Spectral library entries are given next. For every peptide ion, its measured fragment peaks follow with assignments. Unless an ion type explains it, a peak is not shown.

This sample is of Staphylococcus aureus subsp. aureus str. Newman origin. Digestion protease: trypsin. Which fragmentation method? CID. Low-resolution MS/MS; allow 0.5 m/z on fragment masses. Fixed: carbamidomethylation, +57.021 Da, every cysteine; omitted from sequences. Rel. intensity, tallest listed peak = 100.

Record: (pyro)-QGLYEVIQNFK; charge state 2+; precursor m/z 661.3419
x=408.21 y=25 <y3>
x=417.25 y=13 <a4>
x=445.24 y=20 <b4>
x=520.89 y=11 <y8++>
x=536.33 y=56 <y4>
x=574.20 y=58 <b5>
x=649.38 y=100 <y5>
x=652.61 y=14 <parent-H2O++>
x=673.32 y=40 <b6>
x=748.51 y=53 <y6>
x=786.44 y=58 <b7>
x=914.49 y=9 <b8>
x=1175.71 y=14 <b10>
Conf.: 99%